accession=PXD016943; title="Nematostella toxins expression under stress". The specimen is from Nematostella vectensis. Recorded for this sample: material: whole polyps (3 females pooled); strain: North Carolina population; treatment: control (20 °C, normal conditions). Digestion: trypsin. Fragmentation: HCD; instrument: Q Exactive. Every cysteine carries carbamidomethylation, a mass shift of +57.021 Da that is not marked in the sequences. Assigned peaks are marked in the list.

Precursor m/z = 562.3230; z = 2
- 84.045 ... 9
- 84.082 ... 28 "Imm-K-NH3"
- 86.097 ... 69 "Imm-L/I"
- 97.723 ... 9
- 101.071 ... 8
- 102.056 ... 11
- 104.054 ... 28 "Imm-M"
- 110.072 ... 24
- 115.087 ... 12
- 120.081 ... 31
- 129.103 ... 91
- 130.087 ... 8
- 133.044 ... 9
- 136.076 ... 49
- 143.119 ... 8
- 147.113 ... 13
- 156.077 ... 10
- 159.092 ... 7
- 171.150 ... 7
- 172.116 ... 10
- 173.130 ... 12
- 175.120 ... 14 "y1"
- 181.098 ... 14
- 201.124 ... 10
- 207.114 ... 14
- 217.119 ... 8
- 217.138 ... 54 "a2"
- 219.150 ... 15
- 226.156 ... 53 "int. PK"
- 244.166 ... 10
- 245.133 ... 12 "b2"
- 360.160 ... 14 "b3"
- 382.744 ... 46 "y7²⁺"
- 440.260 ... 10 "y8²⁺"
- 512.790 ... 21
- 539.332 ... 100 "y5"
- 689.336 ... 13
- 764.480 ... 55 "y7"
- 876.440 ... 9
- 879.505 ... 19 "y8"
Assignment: MIDPKPAVPR
Probability correct: 90%
Modified residues: none
Monoisotopic mass: 1122.6219 Da
Mass error: +8.4 ppm
Cleavages seen: 4 of 9
Organism: Nematostella vectensis
Measured neutral mass: 1122.631 Da
Order not shown by the fragments: M1-I2, P4-K5, P6-P9